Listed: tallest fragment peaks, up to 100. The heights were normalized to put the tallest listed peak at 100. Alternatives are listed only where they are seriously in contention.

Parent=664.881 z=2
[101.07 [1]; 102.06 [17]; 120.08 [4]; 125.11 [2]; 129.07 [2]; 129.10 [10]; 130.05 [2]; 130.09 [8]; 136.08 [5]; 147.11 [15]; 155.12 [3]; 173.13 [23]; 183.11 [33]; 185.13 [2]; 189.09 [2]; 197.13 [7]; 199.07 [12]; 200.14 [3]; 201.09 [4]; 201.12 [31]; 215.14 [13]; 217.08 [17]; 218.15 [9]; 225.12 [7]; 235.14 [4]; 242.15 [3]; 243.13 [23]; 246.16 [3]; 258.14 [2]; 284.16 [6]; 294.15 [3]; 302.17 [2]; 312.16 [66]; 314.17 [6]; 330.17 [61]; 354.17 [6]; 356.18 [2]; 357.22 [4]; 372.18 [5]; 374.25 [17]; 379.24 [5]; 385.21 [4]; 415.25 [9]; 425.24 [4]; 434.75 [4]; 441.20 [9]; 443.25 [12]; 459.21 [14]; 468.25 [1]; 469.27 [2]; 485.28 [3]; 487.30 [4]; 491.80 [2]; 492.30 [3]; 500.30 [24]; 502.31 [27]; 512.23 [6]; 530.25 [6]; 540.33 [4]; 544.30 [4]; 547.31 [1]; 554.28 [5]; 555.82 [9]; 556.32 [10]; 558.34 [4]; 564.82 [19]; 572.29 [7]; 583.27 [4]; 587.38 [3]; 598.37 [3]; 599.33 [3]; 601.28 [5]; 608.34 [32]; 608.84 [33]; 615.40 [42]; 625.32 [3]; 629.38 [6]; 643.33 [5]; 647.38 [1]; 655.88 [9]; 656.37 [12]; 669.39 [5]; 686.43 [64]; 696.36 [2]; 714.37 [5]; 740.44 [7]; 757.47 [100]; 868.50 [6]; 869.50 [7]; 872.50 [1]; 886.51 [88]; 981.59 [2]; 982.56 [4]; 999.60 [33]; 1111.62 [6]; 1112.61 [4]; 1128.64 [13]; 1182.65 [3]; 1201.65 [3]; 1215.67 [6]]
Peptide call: LSELEAALQRAK - 0.99
Mods: none | Calculated mass: 1327.7460 Da | Intensity explained: 89% | Source protein: Keratin, type II cytoskeletal 8 (KRT8, P05787) | Taxon: Homo sapiens | Measured neutral mass: 1327.747 Da | Residues the ladder does not order: none
Interpreted peaks:
101.07	Imm-Q
102.06	Imm-E
129.10	y1-H2O
130.09	y1-NH3
147.11	y1
173.13	a2
183.11	b2-H2O
185.13	int. AL
189.09	int. SE-CO
199.07	int. SE-H2O
200.14	y2-H2O
201.09	int. EA
201.12	b2
215.14	int. EL-CO
217.08	int. SE
218.15	y2
225.12	int. EL-H2O
242.15	int. LQ
243.13	int. EL
302.17	a3
312.16	b3-H2O
314.17	int. LEA
330.17	b3
354.17	int. ELE-H2O
357.22	y3-NH3
372.18	int. ELE
374.25	y3
379.24	y7^2
385.21	int. LEAA
415.25	a4
425.24	b4-H2O
434.75	y8-H2O^2
443.25	b4
459.21	int. SELE
485.28	y4-NH3
500.30	y9^2
502.31	y4
544.30	a5
554.28	b5-H2O
555.82	y10-H2O^2
556.32	y10-H2O^2 13C
564.82	y10^2
572.29	b5
598.37	y5-NH3
599.33	y11-H2O^2
608.34	y11^2
608.84	y11^2 13C
615.40	y5
625.32	b6-H2O
643.33	b6
655.88	precursor-H2O^2
656.37	precursor-H2O^2 13C
686.43	y6
696.36	b7-H2O
714.37	b7
740.44	y7-NH3
757.47	y7
868.50	y8-H2O
886.51	y8
981.59	y9-H2O
999.60	y9
1111.62	b10
1128.64	y10
1182.65	b11
1215.67	y11

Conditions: In terms of species, the sample is from Homo sapiens. Recorded for this sample: material: colorectal tissue, microdissected cells (FFPE); clinical group: adenoma. Enzyme used for proteolysis: trypsin. Which fragmentation method? HCD.